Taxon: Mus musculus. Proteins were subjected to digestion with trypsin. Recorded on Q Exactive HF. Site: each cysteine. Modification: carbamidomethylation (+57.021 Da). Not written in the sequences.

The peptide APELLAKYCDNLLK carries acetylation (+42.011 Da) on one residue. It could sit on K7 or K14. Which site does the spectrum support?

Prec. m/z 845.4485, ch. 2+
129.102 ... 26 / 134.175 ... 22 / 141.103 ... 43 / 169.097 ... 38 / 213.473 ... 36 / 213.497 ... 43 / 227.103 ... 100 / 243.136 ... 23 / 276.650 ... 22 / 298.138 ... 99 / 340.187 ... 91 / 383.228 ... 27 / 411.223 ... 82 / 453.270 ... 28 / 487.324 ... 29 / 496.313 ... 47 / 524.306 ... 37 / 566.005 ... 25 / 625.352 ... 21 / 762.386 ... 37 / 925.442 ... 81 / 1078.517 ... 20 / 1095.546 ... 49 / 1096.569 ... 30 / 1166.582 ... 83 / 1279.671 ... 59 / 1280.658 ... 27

Position of the modification: K7. Written out: APELLAK[+42.0106]YCDNLLK. Take y4 at 487.324, y6 at 762.386 and y7 at 925.442: this evidence fits K7 and not K14.

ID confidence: 99%
Peak labels: 129.10 (y1-H2O), 141.10 (a2), 169.10 (b2), 227.10 (int(PE)), 243.14 (int(EL)), 298.14 (b3), 340.19 (int(PEL)), 383.23 (b7++), 411.22 (b4), 453.27 (int(PELL)), 487.32 (y4), 496.31 (a5), 524.31 (b5), 762.39 (y6), 925.44 (y7), 1078.52 (y8-NH3), 1095.55 (y8), 1166.58 (y9), 1279.67 (y10)